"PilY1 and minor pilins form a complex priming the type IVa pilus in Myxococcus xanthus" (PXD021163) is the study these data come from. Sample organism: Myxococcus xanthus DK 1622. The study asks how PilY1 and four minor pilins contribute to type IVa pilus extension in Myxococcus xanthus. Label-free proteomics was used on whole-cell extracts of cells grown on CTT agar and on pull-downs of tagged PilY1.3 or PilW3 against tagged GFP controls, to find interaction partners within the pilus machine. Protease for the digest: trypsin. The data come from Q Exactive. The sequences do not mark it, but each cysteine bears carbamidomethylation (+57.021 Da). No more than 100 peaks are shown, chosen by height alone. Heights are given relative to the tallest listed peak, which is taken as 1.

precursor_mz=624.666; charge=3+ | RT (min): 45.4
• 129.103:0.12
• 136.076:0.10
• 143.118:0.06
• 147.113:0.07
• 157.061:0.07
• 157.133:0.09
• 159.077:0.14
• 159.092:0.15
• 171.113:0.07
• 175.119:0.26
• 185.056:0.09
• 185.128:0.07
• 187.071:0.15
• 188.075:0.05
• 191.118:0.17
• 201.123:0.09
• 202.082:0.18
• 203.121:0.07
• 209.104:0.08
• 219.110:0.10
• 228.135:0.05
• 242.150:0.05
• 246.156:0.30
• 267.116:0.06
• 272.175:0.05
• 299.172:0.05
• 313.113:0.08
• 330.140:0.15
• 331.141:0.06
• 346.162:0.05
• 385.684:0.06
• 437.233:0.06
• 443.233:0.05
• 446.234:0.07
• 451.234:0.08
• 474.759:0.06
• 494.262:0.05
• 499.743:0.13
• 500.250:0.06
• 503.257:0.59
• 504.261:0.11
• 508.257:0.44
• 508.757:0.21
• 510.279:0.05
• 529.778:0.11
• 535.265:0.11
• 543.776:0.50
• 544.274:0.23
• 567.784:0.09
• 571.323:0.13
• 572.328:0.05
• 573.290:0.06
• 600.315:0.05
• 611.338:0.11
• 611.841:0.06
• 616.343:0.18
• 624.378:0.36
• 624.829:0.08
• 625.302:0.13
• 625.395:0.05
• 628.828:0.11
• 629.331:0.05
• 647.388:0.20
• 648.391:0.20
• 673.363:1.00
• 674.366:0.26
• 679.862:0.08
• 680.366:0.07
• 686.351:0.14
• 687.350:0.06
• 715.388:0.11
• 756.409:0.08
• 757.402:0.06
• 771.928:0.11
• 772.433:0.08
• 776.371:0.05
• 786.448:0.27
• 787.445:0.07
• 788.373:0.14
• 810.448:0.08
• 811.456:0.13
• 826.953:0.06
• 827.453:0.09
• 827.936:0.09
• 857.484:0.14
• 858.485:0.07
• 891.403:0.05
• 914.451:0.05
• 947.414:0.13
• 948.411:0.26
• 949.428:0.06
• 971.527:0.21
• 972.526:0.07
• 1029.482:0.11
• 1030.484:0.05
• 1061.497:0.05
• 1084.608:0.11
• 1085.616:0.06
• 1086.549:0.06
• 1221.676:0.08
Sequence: SNQLAHHLNALGLGAEAR
Est. probability: 99%
PTMs: none
Chemical formula: C79H130N28O25
Calculated mass: 1870.9762 Da
Bonds covered: 15 of 17
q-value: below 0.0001
Organism: Myxococcus xanthus
Observed mass: 1870.976 Da
Explained peaks:
673.36 y7
503.26 y5
543.78 b10++
508.26 b9++
246.16 y2
786.45 y8
674.37 y7 M+1
175.12 y1
544.27 b10++ M+1
508.76 b9++ M+1
971.53 y10
202.08 b2
616.34 y6
330.14 b3
857.48 y9
788.37 b7
499.74 b9-NH3++
1084.61 y11
535.27 b10-NH3++
628.83 b12++
771.93 y15++
611.34 y12++
715.39 y14++
504.26 y5 M+1
157.13 internal-LA-CO
827.45 y16-NH3++
185.06 b2-NH3
1221.68 y12
679.86 y13++
772.43 y15++ M+1
313.11 b3-NH3
451.23 b8++
209.10 internal-AH
185.13 internal-LA
787.45 y8 M+1
680.37 y13++ M+1
171.11 internal-LG
972.53 y10 M+1
446.23 y4
858.49 y9 M+1
143.12 internal-LG-CO
331.14 b3 M+1
826.95 y16-H2O++
1085.62 y11 M+1
385.68 b7-H2O++
611.84 y12++ M+1
1086.55 b10
600.32 b11++
346.16 internal-AHH
629.33 b12++ M+1
242.15 internal-QL
228.14 internal-LN
299.17 internal-LNA
Another precursor seems to contribute: AFDDLDAPVER [z=2] - y5 571.32, y6 686.35, y8 914.45, y9 1029.48